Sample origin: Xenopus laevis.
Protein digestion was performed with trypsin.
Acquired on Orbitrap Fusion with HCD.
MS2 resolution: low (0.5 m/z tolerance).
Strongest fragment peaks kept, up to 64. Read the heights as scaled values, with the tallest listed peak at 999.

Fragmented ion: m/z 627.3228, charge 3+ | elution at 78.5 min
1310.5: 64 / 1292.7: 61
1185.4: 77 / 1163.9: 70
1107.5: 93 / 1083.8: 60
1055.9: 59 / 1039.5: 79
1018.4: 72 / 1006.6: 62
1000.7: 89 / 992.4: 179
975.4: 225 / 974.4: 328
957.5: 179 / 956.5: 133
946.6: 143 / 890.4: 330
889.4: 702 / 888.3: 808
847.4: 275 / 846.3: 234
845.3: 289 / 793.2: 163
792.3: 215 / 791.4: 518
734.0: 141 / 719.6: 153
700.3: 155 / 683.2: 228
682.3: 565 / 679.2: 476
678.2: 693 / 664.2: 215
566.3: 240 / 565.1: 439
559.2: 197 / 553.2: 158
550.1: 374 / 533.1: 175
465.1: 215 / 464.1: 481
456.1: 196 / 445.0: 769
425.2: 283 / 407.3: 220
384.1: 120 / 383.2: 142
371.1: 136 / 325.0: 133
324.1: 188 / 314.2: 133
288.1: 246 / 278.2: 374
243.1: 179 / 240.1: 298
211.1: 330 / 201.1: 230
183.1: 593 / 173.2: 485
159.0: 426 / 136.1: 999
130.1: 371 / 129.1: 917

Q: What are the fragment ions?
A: 278.2 (y_2 +MK) | 464.1 (y_3 +W) | 565.1 (y_4 +T) | 678.2 (y_5 +L) | 791.4 (y_6 +L) | 888.3 (y_7 +P) | 445.0 (y_7 2+) | 719.6 (y_11 2+) | 201.1 (b_2 +EA) | 314.2 (b_3 +L) | 700.3 (b_6 +EKE) | 992.4 (b_8 +YE) | 425.2 (b_4-H2O) | 553.2 (b_5-H2O) | 682.3 (b_6-H2O) | 845.3 (b_7-H2O) | 974.4 (b_8-H2O) | 1185.4 (b_10-NH3) | 136.1 (immonium Y) | 159.0 (immonium W) | 792.3 (y_6 iso1) | 975.4 (b_8-H2O iso1)

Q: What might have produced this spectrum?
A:
* EALEKEYEPLLTWMK	0.99

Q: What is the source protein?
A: Endoplasmin (XELAEV_18017384mg, A0A974DD77), residues 608 to 622 (not unique: other genes encoding it, 2).

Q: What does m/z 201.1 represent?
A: Ion b_2 is the peak at m/z 201.1: the first 2 residues (EA), charge 1+.

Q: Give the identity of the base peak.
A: m/z 136.1 is identified as immonium Y, representing the immonium ion of tyrosine.